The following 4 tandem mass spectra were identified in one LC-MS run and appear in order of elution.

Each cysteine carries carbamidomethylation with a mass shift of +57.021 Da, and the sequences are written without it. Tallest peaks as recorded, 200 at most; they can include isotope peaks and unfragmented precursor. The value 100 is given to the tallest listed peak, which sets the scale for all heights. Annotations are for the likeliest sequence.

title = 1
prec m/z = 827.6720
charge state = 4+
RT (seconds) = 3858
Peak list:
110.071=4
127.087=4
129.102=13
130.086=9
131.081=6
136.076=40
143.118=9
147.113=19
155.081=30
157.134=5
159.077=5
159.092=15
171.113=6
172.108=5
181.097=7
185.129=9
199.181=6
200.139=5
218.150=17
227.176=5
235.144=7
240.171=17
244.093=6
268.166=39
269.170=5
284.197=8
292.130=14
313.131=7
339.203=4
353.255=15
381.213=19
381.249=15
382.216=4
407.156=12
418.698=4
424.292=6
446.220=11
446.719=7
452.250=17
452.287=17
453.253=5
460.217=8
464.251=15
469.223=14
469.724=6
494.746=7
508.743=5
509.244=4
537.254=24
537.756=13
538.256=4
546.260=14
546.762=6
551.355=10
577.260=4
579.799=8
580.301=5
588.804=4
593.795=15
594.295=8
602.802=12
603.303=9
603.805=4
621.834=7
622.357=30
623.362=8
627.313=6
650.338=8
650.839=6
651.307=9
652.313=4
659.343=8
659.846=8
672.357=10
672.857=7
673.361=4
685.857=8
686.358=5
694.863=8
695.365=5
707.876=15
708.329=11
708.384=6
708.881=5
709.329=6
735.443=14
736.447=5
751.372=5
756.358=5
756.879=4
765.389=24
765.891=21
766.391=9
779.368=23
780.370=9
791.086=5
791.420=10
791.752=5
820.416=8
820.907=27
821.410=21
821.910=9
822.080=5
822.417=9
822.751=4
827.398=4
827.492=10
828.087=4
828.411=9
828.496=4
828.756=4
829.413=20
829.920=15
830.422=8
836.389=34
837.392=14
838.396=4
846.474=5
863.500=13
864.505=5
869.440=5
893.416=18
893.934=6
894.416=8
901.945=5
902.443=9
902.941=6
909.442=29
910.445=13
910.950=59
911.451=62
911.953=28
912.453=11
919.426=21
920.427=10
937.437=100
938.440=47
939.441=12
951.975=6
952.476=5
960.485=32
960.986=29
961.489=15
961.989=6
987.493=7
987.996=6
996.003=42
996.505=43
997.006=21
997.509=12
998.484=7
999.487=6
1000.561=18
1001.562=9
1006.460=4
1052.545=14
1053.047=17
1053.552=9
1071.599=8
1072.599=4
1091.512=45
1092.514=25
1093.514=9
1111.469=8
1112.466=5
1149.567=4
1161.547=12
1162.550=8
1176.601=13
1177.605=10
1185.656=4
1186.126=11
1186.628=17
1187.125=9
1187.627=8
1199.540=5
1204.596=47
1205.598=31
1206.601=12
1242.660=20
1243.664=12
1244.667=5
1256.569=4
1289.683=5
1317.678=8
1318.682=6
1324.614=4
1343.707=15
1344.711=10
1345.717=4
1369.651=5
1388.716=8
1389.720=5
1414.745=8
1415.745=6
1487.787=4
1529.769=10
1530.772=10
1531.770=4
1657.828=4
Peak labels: y1 +K at 147.11; y2 +A at 218.15; y3 +Y at 381.21; y4 +A at 452.25; y6 +GL at 622.36; y7 +I at 735.44; y8 +Q at 863.50; y9 +H at 1000.56; y10 +A at 1071.60; y12 +GN at 1242.66; y12^2 at 621.83; y13 +T at 1343.71; y13^2 at 672.36; y14 +A at 1414.75; y14^2 at 707.88; y15 +D at 1529.77; y15^2 at 765.39; y16 +Q at 1657.83; y16^2 at 829.41; y17^2 +Y at 910.95; y18^2 +V at 960.49; y19^2 +A at 996.00; y20^2 +I at 1052.55; y23^2 +PGL at 1186.13; y23^3 at 791.09; b5 at 651.31; b6 +G at 708.33; b7 +A at 779.37; b8 +G at 836.39; b8^2 at 418.70; b9 +T at 937.44; b9^2 at 469.22; b11 +PG at 1091.51; b11^2 at 546.26; b12 +L at 1204.60; b12^2 at 602.80; b13 +I at 1317.68; b13^2 at 659.34; b14 +A at 1388.72; b14^2 at 694.86; b15 +V at 1487.79; y1-H2O at 129.10; y1-NH3 at 130.09; y2-H2O at 200.14; y8-NH3 at 846.47; y15-NH3^2 at 756.88; y16-H2O^2 at 820.42; y16-NH3^2 at 820.91; y17-H2O^2 at 901.95; y17-NH3^2 at 902.44; y18-NH3^2 at 951.98; y19-NH3^2 at 987.49; b9-H2O at 919.43; b9-H2O^2 at 460.22; b10-H2O^2 at 508.74; b11-H2O^2 at 537.25; b12-H2O^2 at 593.80; b13-H2O^2 at 650.34; b14-H2O^2 at 685.86; a7 at 751.37; a9 at 909.44; a12 at 1176.60; a13 at 1289.68; internal-PG-CO at 127.09; internal-GT-CO at 131.08; internal-GL-CO at 143.12; internal-PG at 155.08; internal-IA-CO at 157.13; internal-GT at 159.08; internal-GL at 171.11; internal-IA at 185.13; internal-LI-CO at 199.18; internal-LI at 227.18; internal-QD at 244.09; internal-PGL at 268.17; internal-GLI at 284.20; internal-YQ at 292.13; internal-PGLI at 381.25; internal-YQD at 407.16; internal-PGLIA at 452.29; internal-PGLIAV at 551.36; imm(H) at 110.07; imm(Y) at 136.08; internal-PGL+i at 269.17; y3+i at 382.22; y4+i at 453.25; b9^2+i at 469.72; b10-H2O^2+i at 509.24; b11-H2O^2+i at 537.76; b11-H2O^2+2i at 538.26; b11^2+i at 546.76; b12-H2O^2+i at 594.30; b12^2+i at 603.30; b12^2+2i at 603.81; y6+i at 623.36; b13-H2O^2+i at 650.84; b5+i at 652.31; b13^2+i at 659.85; y13^2+i at 672.86; y13^2+2i at 673.36; b14-H2O^2+i at 686.36; b14^2+i at 695.37; b6+i at 709.33; y7+i at 736.45; y15^2+i at 765.89; y15^2+2i at 766.39; b7+i at 780.37; y23^3+i at 791.42; y23^3+2i at 791.75; y16-NH3^2+i at 821.41; y16-NH3^2+2i at 821.91; y16-NH3^2+3i at 822.42; y16^2+i at 829.92; y16^2+2i at 830.42; b8+i at 837.39; b8+2i at 838.40; y8+i at 864.51; y17-NH3^2+i at 902.94; a9+i at 910.45; y17^2+i at 911.45; y17^2+2i at 911.95; y17^2+3i at 912.45; b9-H2O+i at 920.43; b9+i at 938.44; b9+2i at 939.44; y18-NH3^2+i at 952.48; y18^2+i at 960.99; y18^2+2i at 961.49; y18^2+3i at 961.99; y19-NH3^2+i at 988.00; y19^2+i at 996.51; y19^2+2i at 997.01; y19^2+3i at 997.51; y9+i at 1001.56; y20^2+i at 1053.05; y20^2+2i at 1053.55; y10+i at 1072.60; b11+i at 1092.51; b11+2i at 1093.51; a12+i at 1177.61; y23^2+i at 1186.63; y23^2+2i at 1187.13; y23^2+3i at 1187.63; b12+i at 1205.60; b12+2i at 1206.60; y12+i at 1243.66; y12+2i at 1244.67; b13+i at 1318.68; y13+i at 1344.71; y13+2i at 1345.72; b14+i at 1389.72; y14+i at 1415.75; y15+i at 1530.77; y15+2i at 1531.77
What it could be:
* RTYTEGAGTPGLIAVYQDATGNAHQIGLAYAK, 0.99
Taxon: Dehalobacter restrictus
Probably mixed in: GSWYYEIEYPGYK [z=2] - y4 at 464.25; y5 at 627.31; y6 at 756.36; y7 at 869.44; y8 at 998.48; y9 at 1161.55; y10 at 1324.61

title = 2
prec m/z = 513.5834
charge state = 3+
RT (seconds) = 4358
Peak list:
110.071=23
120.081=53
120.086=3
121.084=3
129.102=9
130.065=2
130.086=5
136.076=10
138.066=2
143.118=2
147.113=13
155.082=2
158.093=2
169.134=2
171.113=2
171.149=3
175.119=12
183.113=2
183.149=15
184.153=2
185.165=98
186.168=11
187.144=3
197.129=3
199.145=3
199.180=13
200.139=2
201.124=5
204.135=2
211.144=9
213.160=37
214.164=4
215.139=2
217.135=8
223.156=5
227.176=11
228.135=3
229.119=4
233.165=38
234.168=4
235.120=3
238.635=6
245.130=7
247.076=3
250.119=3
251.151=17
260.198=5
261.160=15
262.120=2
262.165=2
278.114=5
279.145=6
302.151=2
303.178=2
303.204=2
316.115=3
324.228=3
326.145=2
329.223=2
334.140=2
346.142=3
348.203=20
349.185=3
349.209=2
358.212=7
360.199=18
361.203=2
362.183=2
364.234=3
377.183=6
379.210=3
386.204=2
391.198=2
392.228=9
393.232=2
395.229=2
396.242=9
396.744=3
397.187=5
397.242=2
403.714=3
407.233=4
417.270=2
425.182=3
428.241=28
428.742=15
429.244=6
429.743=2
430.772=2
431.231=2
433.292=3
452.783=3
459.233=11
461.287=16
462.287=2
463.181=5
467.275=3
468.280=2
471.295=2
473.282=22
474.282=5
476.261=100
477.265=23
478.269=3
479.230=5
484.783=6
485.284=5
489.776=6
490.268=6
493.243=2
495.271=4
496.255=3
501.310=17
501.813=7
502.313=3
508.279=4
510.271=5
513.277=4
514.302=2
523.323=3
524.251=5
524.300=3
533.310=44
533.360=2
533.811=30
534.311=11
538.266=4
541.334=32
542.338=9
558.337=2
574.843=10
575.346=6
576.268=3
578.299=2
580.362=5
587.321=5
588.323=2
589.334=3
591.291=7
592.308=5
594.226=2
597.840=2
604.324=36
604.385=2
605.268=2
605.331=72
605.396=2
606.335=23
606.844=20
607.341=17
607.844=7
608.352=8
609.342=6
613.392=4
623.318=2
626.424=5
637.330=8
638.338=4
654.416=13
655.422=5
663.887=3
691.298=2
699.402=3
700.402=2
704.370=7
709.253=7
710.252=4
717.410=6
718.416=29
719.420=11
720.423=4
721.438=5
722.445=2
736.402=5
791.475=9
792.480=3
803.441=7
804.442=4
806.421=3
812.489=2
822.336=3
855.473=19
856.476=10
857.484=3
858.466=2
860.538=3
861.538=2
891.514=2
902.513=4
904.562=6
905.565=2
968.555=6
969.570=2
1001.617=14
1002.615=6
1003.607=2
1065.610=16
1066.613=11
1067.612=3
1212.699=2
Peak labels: y1 +R at 175.12; y2 +Q at 303.18; y3 +G at 360.20; y4 +I at 473.28; y5 +M at 604.32; y6 +I at 717.41; b2 +MD at 247.08; b5 +FAE at 594.23; b6 +D at 709.25; b7 +L at 822.34; y1-NH3 at 158.09; y7-NH3^2 at 407.23; imm(F) at 120.08; imm(F)+i at 121.08; y3+i at 361.20; y4+i at 474.28; b6+i at 710.25
What it could be:
* MDFAEDLIMIGQR, 0.90
Taxon: Dehalobacter restrictus

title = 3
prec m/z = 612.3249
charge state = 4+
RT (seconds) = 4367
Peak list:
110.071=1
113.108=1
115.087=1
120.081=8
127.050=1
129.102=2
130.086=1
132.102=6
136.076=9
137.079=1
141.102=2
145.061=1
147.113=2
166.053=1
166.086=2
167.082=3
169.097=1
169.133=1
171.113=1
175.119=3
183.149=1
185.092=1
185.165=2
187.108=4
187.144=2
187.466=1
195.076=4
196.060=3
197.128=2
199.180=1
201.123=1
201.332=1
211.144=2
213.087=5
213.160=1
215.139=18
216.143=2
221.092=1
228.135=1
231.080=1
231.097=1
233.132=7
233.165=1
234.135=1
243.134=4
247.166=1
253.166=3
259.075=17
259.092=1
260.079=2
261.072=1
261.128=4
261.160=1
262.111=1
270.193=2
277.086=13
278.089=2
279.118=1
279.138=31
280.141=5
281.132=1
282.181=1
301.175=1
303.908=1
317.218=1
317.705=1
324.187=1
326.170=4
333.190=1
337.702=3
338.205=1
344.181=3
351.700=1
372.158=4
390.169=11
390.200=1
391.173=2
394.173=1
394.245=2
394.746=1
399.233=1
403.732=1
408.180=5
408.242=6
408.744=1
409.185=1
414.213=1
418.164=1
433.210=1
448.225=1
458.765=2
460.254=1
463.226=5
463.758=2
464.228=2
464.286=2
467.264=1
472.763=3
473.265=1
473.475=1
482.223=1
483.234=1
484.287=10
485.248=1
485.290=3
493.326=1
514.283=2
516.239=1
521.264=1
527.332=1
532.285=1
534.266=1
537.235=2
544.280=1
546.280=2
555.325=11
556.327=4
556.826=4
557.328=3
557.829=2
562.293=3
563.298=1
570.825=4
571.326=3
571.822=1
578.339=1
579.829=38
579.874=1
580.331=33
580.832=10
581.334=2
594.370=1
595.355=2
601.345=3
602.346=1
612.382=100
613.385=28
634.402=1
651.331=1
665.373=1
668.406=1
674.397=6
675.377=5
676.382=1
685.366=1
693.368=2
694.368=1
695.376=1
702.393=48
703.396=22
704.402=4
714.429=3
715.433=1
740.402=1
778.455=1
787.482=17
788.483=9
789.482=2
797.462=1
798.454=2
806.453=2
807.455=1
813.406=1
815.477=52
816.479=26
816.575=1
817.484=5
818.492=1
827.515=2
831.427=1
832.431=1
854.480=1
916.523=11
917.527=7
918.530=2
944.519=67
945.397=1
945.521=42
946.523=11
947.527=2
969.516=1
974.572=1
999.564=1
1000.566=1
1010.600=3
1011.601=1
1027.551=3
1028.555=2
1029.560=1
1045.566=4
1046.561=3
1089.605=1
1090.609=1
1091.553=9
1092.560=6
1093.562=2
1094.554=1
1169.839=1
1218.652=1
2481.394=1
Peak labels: y1 +K at 147.11; y3 +GL at 317.22; y4 +F at 464.29; y5 +H at 601.35; y5^2 at 301.18; y5^3 at 201.12; y6 +I at 714.43; y7 +L at 827.52; y8 +F at 974.57; y9 +D at 1089.61; y10 +E at 1218.65; b5 at 483.23; b7 +PI at 693.37; b8 +L at 806.45; b8^2 at 403.73; b9 +Y at 969.52; y1-H2O at 129.10; y1-NH3 at 130.09; a2 at 145.06; a7 at 665.37; a8 at 778.46; imm(H) at 110.07; imm(F) at 120.08; imm(Y) at 136.08; imm(Y)+i at 137.08; y5+i at 602.35; b7+i at 694.37; y6+i at 715.43; b8+i at 807.46; y9+i at 1090.61
What it could be:
* DGPGRPILYGTTEDFLIHFGLK, 0.90
Taxon: Dehalobacter restrictus
Probably mixed in: LRVDAFLEM(ox)L [z=2] - y1 at 132.10; b2 at 270.19; y2 at 279.14; y3 at 408.18; b4 at 484.29; y4 at 521.26; b5 at 555.33; b6 at 702.39; b7 at 815.48; b8 at 944.52; b9 at 1091.55

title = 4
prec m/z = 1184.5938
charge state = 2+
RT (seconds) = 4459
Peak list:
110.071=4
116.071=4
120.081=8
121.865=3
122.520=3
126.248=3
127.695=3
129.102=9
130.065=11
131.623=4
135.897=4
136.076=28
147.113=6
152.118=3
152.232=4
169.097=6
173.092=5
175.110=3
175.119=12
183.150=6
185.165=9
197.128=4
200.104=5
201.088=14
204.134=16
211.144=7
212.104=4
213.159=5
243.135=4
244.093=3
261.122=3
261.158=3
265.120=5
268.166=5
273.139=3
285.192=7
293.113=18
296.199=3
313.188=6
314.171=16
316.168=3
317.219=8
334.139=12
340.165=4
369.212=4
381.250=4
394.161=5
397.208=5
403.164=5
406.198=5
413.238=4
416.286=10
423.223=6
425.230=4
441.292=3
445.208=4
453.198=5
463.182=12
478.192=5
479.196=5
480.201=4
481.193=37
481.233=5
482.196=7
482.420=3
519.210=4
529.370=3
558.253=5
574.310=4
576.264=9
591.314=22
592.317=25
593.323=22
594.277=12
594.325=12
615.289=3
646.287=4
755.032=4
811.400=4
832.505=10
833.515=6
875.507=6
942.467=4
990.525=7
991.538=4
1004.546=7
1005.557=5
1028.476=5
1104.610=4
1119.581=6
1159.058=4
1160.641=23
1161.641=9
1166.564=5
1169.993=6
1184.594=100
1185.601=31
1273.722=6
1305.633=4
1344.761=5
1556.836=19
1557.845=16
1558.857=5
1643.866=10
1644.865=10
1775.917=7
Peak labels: y1 +K at 147.11; y2 +G at 204.13; y3 +L at 317.22; y4 +V at 416.29; y5 +I at 529.37; y8 +MNT at 875.51; y9 +D at 990.53; y11 +GL at 1160.64; y12 +I at 1273.72; y13 +A at 1344.76; y15 +PD at 1556.84; y16 +S at 1643.87; b4 at 481.19; b5 +I at 594.28; y1-H2O at 129.10; b3-H2O at 334.14; b4-H2O at 463.18; b5-H2O at 576.26; a4 at 453.20; prec^2 at 1184.59; internal-TYE at 394.16; internal-PDAI at 397.21; internal-YEI at 406.20; imm(Y) at 136.08; b4+i at 482.20; y11+i at 1161.64; y15+i at 1557.85; y15+2i at 1558.86; y16+i at 1644.87
What it could be:
* STYEIMSPDAIGLDMNTIVLGK, 0.99
Taxon: Dehalobacter restrictus

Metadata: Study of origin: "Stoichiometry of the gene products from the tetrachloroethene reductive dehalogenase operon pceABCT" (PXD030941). Taxonomy: Dehalobacter restrictus. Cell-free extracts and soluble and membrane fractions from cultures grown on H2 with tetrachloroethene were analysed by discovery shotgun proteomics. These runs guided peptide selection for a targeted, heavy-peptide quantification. Digested with trypsin. Fragmentation by HCD; spectra measured on Orbitrap Exploris 480.